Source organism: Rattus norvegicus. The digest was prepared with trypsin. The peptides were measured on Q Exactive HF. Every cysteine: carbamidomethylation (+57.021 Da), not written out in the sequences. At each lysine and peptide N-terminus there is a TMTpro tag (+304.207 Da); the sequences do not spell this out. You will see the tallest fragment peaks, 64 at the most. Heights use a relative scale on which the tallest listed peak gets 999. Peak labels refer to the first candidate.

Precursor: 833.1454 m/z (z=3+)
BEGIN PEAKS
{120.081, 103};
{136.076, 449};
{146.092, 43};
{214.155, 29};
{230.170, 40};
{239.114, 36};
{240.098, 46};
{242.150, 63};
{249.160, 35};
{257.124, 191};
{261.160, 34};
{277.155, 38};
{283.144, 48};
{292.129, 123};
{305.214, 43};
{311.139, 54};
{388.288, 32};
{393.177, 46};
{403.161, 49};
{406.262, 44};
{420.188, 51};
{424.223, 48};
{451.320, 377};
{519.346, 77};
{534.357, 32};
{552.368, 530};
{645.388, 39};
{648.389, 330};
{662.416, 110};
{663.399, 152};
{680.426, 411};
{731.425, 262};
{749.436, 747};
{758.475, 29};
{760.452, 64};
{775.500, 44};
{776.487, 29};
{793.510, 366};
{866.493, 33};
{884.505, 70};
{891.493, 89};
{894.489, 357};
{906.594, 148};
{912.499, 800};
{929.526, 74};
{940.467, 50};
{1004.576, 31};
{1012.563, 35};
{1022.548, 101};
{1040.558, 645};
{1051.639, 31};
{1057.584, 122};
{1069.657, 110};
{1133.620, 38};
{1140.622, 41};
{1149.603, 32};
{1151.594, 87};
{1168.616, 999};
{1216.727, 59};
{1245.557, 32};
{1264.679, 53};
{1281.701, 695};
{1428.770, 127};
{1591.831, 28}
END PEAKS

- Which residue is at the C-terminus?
  Lysine, i.e. K.

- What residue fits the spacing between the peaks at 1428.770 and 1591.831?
  A residue mass of 163.063, that of tyrosine (Y), matches the observed gap of 163.061.

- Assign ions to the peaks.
  120.08 → imm F
136.08 → imm Y
214.16 → int(QL-CO)
242.15 → int(QL)
249.16 → int(YL-CO)
257.12 → int(QQ)
261.16 → int(LF)
277.16 → int(YL)
283.14 → int(FY-CO)
292.13 → int(YQ)
305.21 → intact tag
311.14 → int(FY)
393.18 → int(TYQ)
406.26 → b1
420.19 → int(YQQ)
424.22 → int(LFY)
451.32 → y1
519.35 → b2
534.36 → y2-H2O
552.37 → y2
648.39 → b3
662.42 → y3-H2O
663.40 → y3-NH3
680.43 → y3
731.43 → b4-H2O
749.44 → b4
775.50 → y4-H2O
776.49 → y4-NH3
793.51 → y4
866.49 → y11-NH3 2+
884.51 → a5
894.49 → b5-H2O
906.59 → y5
912.50 → b5
1012.56 → a6
1022.55 → b6-H2O
1040.56 → b6
1051.64 → y6-H2O
1069.66 → y6
1140.62 → a7
1151.59 → b7-NH3
1168.62 → b7
1216.73 → y7
1264.68 → b8-NH3
1281.70 → b8
1428.77 → b9
1591.83 → b10

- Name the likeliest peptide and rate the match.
  TLETYQQLFYLLQTK
Confidence in the match: 0.99

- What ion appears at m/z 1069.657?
  The signal at m/z 1069.657 corresponds to y6, namely the last 6 residues (YLLQTK), charge 1+.

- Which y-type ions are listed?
  y1, y2, y3, y4, y5, y6 and y7.